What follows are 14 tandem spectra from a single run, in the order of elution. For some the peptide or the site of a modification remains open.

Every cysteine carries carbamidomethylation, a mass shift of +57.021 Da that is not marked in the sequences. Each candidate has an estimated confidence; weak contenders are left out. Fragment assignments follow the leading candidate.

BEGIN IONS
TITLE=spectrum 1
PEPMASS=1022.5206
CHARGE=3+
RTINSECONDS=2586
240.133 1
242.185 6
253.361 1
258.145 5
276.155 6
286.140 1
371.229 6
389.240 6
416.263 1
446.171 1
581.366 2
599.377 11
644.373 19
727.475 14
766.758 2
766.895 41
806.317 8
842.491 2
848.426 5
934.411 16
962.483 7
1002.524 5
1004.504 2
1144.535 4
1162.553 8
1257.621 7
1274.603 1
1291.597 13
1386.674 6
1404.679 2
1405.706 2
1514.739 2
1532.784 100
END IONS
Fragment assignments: no ion series assigned
Matches: no confident match
Observed mass: 3064.540 Da

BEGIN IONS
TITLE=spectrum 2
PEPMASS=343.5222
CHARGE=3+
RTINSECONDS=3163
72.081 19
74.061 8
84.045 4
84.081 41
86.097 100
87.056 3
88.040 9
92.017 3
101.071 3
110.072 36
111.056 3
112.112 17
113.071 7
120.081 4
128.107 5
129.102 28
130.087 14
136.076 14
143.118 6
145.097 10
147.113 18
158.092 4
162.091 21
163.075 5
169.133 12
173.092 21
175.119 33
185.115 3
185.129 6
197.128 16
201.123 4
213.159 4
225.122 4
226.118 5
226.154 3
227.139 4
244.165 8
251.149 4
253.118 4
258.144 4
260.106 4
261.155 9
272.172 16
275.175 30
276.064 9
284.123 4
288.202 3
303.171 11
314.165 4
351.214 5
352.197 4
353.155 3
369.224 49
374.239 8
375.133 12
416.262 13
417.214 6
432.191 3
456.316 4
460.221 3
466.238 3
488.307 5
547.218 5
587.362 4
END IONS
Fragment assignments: y1^2 at 74.06; K-17 immonium at 84.08; L/I immonium at 86.10; N immonium at 87.06; H immonium at 110.07; a1 at 112.11; y1-18 at 129.10; y1-17 at 130.09; Y immonium at 136.08; y1 at 147.11; y2 at 261.16; a2 at 275.18; b2 at 303.17; int(THL) at 352.20; int(NTH) at 353.16; y3 at 374.24; b3 at 417.21; int(NTHL) at 466.24
Matches:
1. [Delta:H(2)C(2)]-LYNTHLNK (less likely, 30%)
Observed mass: 1027.545 Da

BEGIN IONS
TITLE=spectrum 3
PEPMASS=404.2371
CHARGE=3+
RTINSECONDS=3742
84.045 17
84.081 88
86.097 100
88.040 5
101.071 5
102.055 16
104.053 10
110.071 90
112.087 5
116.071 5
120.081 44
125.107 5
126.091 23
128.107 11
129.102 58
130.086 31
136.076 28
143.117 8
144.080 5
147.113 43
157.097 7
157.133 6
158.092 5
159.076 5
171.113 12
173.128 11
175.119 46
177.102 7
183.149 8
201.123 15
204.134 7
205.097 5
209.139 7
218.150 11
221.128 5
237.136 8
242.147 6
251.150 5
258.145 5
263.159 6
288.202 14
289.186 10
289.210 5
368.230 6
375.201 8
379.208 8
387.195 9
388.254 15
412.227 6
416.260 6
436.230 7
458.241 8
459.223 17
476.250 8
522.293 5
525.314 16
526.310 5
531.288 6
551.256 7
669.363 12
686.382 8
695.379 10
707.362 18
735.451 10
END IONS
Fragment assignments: K-17 immonium at 84.08; L/I immonium at 86.10; H immonium at 110.07; F immonium at 120.08; y1-18 at 129.10; y1-17 at 130.09; a1 at 143.12; y1 at 147.11; b1 at 171.11; int(GF-28) at 177.10; y2-17 at 201.12; int(GF) at 205.10; int(HV-28) at 209.14; y2 at 218.15; int(HV) at 237.14; int(VAA) at 242.15; int(LH) at 251.15; y5^2 at 263.16; y3 at 289.19; y7^2 at 368.23; b3 at 375.20; int(HVAA) at 379.21; y4 at 388.25; b7^2 at 412.23; b4-18 at 458.24; b4-17 at 459.22; b4 at 476.25; y5 at 525.31; b6-17 at 669.36; b6 at 686.38; y7 at 735.45
Matches:
1. [Acetyl]-KGFTPLHVAAK (highly likely, 85%)
Chemical formula: C57H91N15O14
Monoisotopic mass: 1209.6870 Da
Intensity explained: 67%
Cleavages seen: 8 of 10
Observed mass: 1209.689 Da
Order not fixed by the main ion series: G2-F3, P5-L6

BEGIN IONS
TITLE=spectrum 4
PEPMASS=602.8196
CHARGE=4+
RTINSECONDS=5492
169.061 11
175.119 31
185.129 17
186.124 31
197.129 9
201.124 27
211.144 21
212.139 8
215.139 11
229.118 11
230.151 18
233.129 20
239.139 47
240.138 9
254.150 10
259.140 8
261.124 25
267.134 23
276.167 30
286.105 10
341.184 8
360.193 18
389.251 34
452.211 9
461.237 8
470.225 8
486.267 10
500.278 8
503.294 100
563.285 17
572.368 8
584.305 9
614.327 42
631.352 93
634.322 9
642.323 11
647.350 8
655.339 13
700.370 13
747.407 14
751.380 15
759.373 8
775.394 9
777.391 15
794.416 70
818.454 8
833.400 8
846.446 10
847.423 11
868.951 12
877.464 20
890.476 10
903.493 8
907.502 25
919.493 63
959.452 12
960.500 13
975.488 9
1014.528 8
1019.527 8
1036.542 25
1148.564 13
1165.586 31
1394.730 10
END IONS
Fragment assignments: int(E[Dehydrated]G) at 169.06; y1 at 175.12; b2 at 185.13; y3-18^2 at 186.12; int(LT-18) at 197.13; int(LS) at 201.12; int(TK-18) at 212.14; int(LT) at 215.14; int(TK) at 230.15; int(PY-28) at 233.13; b3-18 at 254.15; y2-17 at 259.14; int(PY) at 261.12; y2 at 276.17; int(SSE[Dehydrated]) at 286.11; b4-18 at 341.18; int(PYV) at 360.19; y3 at 389.25; b5-18 at 452.21; int(PYVT) at 461.24; b5 at 470.23; y4-17 at 486.27; y4 at 503.29; y5-17 at 614.33; y5 at 631.35; y10^2 at 647.35; b7 at 655.34; y12^2 at 747.41; b14^2 at 751.38; y6-17 at 777.39; y6 at 794.42; y14-17^2 at 868.95; y14^2 at 877.46; y7-17 at 890.48; y7 at 907.50; b10 at 1014.53; y8 at 1036.54; y9-17 at 1148.56; y9 at 1165.59; y11 at 1394.73
Matches:
1. ALSSE[Dehydrated]GKPYVTKEELYQNLTR (less likely, 35%)
2. ALS[Dehydrated]SEGKPYVTKEELYQNLTR (less likely, 25%)
3. ALSS[Dehydrated]EGKPYVTKEELYQNLTR (less likely, 25%)
The peaks do not settle the modification site.
Taxon: Mus musculus
Observed mass: 2407.249 Da

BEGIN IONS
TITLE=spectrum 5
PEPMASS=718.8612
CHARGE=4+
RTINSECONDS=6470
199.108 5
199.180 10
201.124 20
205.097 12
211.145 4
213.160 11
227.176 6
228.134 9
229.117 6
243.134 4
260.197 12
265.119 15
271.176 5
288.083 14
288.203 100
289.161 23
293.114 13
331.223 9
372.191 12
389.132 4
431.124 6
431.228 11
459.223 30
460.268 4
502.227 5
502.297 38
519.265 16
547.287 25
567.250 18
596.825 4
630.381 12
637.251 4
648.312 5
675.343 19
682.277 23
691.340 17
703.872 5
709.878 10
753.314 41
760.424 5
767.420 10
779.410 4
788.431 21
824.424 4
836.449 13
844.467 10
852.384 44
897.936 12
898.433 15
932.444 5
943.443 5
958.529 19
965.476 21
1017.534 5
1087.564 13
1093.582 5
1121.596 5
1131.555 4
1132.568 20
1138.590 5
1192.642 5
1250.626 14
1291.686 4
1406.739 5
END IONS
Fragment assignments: int(GVA) at 228.13; int(N[Deamidated]GD) at 288.08; y2 at 289.16; int(DTN[Deamidated]G) at 389.13; y4 at 567.25; b12^2 at 596.83; y5 at 682.28; b14^2 at 703.87; y6 at 753.31; b7 at 767.42; y7 at 852.38; b18^2 at 897.94; b18^2 13C at 898.43; y8 at 965.48; b22-17^2 at 1087.56; b11 at 1121.60; y21^2 at 1131.56; b12 at 1192.64; b14 at 1406.74
Matches:
1. SPGQLQRPTGVAVDTN[Deamidated]GDIIVADYDNR (more likely than not, 70%)
2. SPGQLQRPTGVAVDTNGDIIVADYDNR via the M+1 peak (less likely, 20%)
A deamidated peptide is hard to tell from a heavier isotope of the unmodified one.
Taxon: Mus musculus
Observed mass: 2871.416 Da

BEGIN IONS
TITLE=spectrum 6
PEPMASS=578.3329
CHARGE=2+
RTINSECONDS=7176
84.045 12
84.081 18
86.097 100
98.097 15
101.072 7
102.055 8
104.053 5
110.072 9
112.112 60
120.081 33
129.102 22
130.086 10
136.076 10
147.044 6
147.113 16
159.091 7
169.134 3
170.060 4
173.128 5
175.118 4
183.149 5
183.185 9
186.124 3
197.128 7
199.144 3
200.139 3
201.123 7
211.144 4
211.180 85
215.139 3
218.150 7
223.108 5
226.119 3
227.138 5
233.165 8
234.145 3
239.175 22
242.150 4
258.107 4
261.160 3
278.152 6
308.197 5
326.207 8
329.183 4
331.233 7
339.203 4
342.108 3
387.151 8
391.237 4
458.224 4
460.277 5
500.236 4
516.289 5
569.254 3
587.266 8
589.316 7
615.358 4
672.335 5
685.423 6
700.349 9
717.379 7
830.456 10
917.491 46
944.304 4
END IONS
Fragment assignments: E-18 immonium at 84.05; K-17 immonium at 84.08; L/I immonium at 86.10; a1 at 98.10; Q immonium at 101.07; E immonium at 102.06; y1-18 at 129.10; y1-17 at 130.09; y1 at 147.11; y2-18 at 200.14; y2-17 at 201.12; a2 at 211.18; y2 at 218.15; b2 at 239.18; int(LQ) at 242.15; int(QE) at 258.11; b3-18 at 308.20; b3 at 326.21; int(SLQ) at 329.18; y3 at 331.23; int(QEE) at 387.15; int(SLQE) at 458.22; y4 at 460.28; int(LQEE) at 500.24; y5 at 589.32; y6-17 at 700.35; y6 at 717.38; y7 at 830.46; y8 at 917.49
Matches:
1. [Delta:H(2)C(2)]-VLSLQEEIAK (highly likely, 85%)
Monoisotopic mass: 1154.6547 Da
Intensity explained: 64%
Cleavages seen: 8 of 9
Taxon: Mus musculus
Observed mass: 1154.651 Da
Order not fixed by the main ion series: V1-L2

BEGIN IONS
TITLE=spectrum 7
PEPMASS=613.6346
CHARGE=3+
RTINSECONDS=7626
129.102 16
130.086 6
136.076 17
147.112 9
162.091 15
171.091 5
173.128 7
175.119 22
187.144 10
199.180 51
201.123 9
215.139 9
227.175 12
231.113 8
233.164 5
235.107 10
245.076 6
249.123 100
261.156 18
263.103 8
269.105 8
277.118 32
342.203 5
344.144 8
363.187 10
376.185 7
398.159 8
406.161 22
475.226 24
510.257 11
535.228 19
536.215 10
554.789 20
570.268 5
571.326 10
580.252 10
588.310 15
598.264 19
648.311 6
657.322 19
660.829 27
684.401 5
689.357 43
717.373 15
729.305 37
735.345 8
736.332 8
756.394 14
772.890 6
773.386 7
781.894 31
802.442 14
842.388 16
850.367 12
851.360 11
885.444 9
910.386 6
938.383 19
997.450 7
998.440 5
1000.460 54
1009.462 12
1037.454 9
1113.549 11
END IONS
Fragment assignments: y1-18 at 129.10; y1-17 at 130.09; y1 at 147.11; y2 at 261.16; b2 at 269.11; y4 at 535.23; a5 at 570.27; b5-18 at 580.25; b5 at 598.26; y5 at 648.31; y6 at 735.35; y7 at 850.37; y8 at 997.45
Matches:
1. MHESLKLFDSICNNK via the M+3 peak (highly likely, 90%)
Chemical formula: C78H126N22O25S2
Monoisotopic mass: 1834.8706 Da
Intensity explained: 14%
Cleavages seen: 9 of 14
Taxon: Mus musculus
Observed mass: 1837.882 Da (M+3 peak)
Order not fixed by the main ion series: M1-H2, E3-L5, K6-L7, C12-N13

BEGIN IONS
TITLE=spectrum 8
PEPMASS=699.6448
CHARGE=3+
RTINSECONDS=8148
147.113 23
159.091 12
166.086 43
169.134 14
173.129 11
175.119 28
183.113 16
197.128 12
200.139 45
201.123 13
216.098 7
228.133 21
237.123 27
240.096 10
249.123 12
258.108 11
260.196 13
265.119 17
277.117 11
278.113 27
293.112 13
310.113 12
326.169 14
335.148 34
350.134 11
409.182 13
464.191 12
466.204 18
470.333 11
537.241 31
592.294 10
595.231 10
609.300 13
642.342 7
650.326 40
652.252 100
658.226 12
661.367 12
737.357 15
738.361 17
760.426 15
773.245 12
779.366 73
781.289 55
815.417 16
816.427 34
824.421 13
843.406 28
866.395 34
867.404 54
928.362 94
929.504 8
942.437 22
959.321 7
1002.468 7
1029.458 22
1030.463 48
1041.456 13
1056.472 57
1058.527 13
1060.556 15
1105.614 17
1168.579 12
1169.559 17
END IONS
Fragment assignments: y1 at 175.12; int(NI-28) at 200.14; int(NI) at 228.13; int(FE-28) at 249.12; int(EY-28) at 265.12; int(FE) at 277.12; int(YN) at 278.11; int(EY) at 293.11; y2 at 335.15; y3 at 464.19; b4 at 466.20; b5 at 537.24; y4 at 595.23; b6 at 650.33; y5 at 652.25; b7 at 779.37; y6 at 781.29; y7 at 928.36; b8 at 942.44; y8 at 1041.46; b9 at 1056.47; b10 at 1169.56
Matches:
1. [Delta:H(2)C(2)]-THNSALEYNIFEGMECR (more likely than not, 70%)
Observed mass: 2095.913 Da

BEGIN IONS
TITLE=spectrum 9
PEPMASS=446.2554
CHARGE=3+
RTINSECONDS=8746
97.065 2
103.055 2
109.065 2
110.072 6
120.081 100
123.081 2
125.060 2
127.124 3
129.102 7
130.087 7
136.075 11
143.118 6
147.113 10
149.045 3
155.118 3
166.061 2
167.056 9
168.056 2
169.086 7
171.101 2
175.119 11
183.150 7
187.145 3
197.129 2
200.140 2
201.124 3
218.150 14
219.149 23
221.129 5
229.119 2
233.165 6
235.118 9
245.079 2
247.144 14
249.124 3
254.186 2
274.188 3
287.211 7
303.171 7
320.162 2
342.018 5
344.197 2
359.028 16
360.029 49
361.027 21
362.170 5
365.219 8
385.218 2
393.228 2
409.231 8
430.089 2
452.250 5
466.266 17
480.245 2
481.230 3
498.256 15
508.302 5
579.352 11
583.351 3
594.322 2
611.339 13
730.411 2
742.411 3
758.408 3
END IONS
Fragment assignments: F immonium at 120.08; a1 at 127.12; y1-18 at 129.10; y1-17 at 130.09; y1 at 147.11; b1 at 155.12; y2-18 at 200.14; y2-17 at 201.12; y2 at 218.15; int(TF-28) at 221.13; int(VE) at 229.12; int(ED) at 245.08; int(TF) at 249.12; b2 at 254.19; int(TFA) at 320.16; y3 at 365.22; y4 at 466.27; b4-18 at 480.25; b4-17 at 481.23; b4 at 498.26; y5 at 579.35; b5 at 611.34; a6 at 730.41; b6 at 758.41
Matches:
1. [Delta:H(2)C(2)]-KVEDLFLTFAK (highly likely, 90%)
Monoisotopic mass: 1335.7438 Da
Intensity explained: 46%
Cleavages seen: 9 of 10
Taxon: Mus musculus
Observed mass: 1335.744 Da
Order not fixed by the main ion series: E3-D4

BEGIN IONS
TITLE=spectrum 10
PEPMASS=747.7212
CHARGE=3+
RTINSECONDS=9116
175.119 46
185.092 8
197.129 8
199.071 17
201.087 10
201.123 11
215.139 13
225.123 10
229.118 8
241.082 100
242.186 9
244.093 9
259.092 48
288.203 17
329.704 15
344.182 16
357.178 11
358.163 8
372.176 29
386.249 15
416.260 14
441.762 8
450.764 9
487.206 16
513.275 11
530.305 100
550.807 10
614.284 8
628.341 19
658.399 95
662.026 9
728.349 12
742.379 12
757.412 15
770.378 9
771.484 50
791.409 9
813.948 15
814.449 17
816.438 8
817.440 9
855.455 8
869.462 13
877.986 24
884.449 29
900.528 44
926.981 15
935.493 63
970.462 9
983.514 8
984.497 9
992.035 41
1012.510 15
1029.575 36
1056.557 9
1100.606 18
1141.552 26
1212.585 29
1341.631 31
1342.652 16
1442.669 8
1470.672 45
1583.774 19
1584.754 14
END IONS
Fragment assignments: no ion series assigned
Matches: not identified
Observed mass: 2240.142 Da

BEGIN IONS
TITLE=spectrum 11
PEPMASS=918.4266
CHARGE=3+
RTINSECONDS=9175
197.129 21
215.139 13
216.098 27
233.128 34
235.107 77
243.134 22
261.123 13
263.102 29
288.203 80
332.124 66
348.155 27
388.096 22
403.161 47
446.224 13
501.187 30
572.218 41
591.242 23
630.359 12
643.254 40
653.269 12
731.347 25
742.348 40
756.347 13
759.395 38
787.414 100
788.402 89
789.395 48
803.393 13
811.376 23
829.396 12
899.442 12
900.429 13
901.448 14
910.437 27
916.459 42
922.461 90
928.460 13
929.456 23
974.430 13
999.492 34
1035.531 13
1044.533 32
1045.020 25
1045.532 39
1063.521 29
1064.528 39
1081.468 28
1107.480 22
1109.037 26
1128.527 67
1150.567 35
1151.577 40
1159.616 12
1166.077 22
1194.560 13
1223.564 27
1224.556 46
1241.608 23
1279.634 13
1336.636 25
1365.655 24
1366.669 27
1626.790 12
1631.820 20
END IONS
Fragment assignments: y2 at 288.20; y5 at 630.36; y12-17^2 at 756.35; y6 at 759.40; y7 at 922.46; y8 at 1035.53; b11-18 at 1107.48; y9 at 1150.57; y9 13C at 1151.58; y11 at 1365.66; y11 13C at 1366.67
Matches:
1. CGYGESLGTLSPYSQDIYENLDLR via the M+3 peak (highly likely, 90%)
Chemical formula: C119H180N30O43S
Monoisotopic mass: 2749.2541 Da
Intensity explained: 20%
Cleavages seen: 7 of 23
Taxon: Mus musculus
Observed mass: 2752.258 Da (M+3 peak)
Order not fixed by the main ion series: C1-Y13, S14-Q15, N20-D22, L23-R24

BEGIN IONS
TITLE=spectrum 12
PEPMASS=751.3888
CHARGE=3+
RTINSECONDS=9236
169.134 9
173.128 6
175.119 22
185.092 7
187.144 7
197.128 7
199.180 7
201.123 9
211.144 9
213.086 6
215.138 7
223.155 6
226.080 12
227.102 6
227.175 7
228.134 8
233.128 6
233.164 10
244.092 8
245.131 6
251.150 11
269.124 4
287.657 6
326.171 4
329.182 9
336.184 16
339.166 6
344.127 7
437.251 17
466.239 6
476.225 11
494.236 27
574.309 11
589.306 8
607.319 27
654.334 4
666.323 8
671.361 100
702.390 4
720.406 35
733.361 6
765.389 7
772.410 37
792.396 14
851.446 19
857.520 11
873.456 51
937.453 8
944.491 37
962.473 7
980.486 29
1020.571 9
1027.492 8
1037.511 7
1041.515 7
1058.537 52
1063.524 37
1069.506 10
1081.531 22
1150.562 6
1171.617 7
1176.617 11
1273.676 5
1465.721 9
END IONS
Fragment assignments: int(SL-28) at 173.13; y1 at 175.12; int(TL-28) at 187.14; int(TL-18) at 197.13; int(LL-28) at 199.18; int(SL) at 201.12; int(TL) at 215.14; int(LH-28) at 223.16; b2-18 at 226.08; int(LL) at 227.18; int(LN) at 228.13; b2 at 244.09; int(LM) at 245.13; int(LH) at 251.15; y4^2 at 287.66; a3 at 329.18; y5^2 at 336.18; b3-18 at 339.17; y3 at 437.25; a4 at 466.24; b4-18 at 476.23; b4 at 494.24; y4 at 574.31; b5-18 at 589.31; b5 at 607.32; y5-17 at 654.33; y5 at 671.36; b6-18 at 702.39; b6 at 720.41; y6 at 772.41; b7 at 851.45; y7 at 873.46; y8 at 944.49; b8-18 at 962.47; b8 at 980.49; y9-17 at 1041.52; y9 at 1058.54; b9-18 at 1063.52; b9 at 1081.53; y10 at 1171.62; b10-18 at 1176.62
Matches:
1. [Acetyl]-NSLHLLMETLNATTPHYVR (highly likely, 85%)
Chemical formula: C99H158N28O30S
Monoisotopic mass: 2251.1419 Da
Intensity explained: 81%
Cleavages seen: 15 of 18
Taxon: Mus musculus
Observed mass: 2251.145 Da
Order not fixed by the main ion series: N1-S2, L3-H4, Y17-V18

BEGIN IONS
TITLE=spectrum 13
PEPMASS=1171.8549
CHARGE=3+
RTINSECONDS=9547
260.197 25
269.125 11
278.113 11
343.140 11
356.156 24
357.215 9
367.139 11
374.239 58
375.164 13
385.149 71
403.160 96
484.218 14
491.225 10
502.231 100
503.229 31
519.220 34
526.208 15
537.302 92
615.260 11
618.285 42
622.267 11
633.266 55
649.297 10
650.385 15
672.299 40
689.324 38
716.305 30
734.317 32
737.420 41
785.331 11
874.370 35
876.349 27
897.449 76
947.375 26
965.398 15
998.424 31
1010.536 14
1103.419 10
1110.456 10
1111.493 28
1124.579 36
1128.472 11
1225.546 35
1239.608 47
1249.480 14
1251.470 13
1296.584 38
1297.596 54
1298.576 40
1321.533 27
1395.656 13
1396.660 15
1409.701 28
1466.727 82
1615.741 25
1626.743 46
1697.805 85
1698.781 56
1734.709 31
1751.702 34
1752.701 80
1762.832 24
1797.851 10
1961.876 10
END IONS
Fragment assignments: y2 at 260.20; int(NY) at 278.11; int(PSGN) at 356.16; y3-17 at 357.22; y3 at 374.24; a3 at 375.16; b3-18 at 385.15; b3 at 403.16; b4-18 at 484.22; b4 at 502.23; int(PSGNY) at 519.22; y4 at 537.30; b5-18 at 615.26; int(PSGNYV) at 618.29; b5 at 633.27; y5 at 650.39; b6-18 at 716.31; b6 at 734.32; y6 at 737.42; b7-18 at 876.35; y7 at 897.45; b8-18 at 947.38; b8 at 965.40; y8 at 1010.54; b9-18 at 1110.46; y9 at 1124.58; y10 at 1239.61; y12 at 1409.70; y13 at 1466.73; y14 at 1626.74; y15 at 1697.81
Matches:
1. [Acetyl]-SSWVMTCAYAPSGNYVACGGLDNICSIYNLK (highly likely, 85%)
Chemical formula: C152H229N39O49S4
Monoisotopic mass: 3512.5509 Da
Intensity explained: 60%
Cleavages seen: 18 of 30
Observed mass: 3512.543 Da
Order not fixed by the main ion series: S1-W3, C7-A8, Y9-V16, G20-L21, L30-K31

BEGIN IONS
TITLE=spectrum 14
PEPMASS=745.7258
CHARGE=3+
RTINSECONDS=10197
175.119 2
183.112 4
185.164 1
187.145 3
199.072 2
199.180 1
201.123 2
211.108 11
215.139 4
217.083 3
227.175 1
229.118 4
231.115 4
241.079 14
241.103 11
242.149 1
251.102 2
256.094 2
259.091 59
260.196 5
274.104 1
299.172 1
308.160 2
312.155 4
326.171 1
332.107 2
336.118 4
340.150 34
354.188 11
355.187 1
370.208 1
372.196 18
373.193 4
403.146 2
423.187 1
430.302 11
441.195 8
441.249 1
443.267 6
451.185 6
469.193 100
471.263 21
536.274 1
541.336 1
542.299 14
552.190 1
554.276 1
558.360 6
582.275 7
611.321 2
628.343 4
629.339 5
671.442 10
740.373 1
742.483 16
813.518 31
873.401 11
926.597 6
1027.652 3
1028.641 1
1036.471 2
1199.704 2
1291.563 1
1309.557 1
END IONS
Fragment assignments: y3^2 at 187.15; a2 at 231.12; b2-18 at 241.10; int(GDT-18) at 256.09; y2 at 260.20; int(GDT) at 274.10; int(IQG) at 299.17; int(SED) at 332.11; int(DYG) at 336.12; b3-18 at 354.19; int(AIQG) at 370.21; b3 at 372.20; int(ASED) at 403.15; y4 at 430.30; a4 at 443.27; b4 at 471.26; y5-17 at 541.34; b5 at 542.30; y5 at 558.36; b6-18 at 611.32; b6 at 629.34; y6 at 671.44; b7-18 at 740.37; y7 at 742.48; y8 at 813.52; b8 at 873.40; y9 at 926.60; y10 at 1027.65; b9 at 1036.47; y12 at 1199.70; b12-18 at 1291.56; b12 at 1309.56
Matches:
1. [Delta:H(2)C(2)]-MTLVASEDYGDTLAAIQGLLK (highly likely, 90%)
Monoisotopic mass: 2234.1504 Da
Intensity explained: 43%
Cleavages seen: 15 of 20
Taxon: Mus musculus
Observed mass: 2234.156 Da
Order not fixed by the main ion series: M1-L3, E7-D8, G10-D11, L20-K21

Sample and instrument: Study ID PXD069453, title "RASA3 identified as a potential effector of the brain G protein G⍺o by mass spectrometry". The sample was taken from Mus musculus. The study asks whether activated Gαo directly binds effector proteins in the brain. Gαo complexes were immunopurified from mouse brain lysates pretreated with GDP or GTPγS, with control IgG immunoprecipitations as negative controls, in triplicate, and analysed by LC-MS/MS to find proteins enriched with active Gαo. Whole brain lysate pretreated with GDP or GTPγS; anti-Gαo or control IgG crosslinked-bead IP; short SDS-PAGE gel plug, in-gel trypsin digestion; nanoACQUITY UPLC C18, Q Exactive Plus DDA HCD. Sample details: material: whole brain lysate immunoprecipitate; treatment: anti-Gαo IP, GDP; dose: 100 µM nucleotide; extract: gel plug in-gel tryptic digest. The peptides result from digestion with trypsin. Measured on Q Exactive Plus.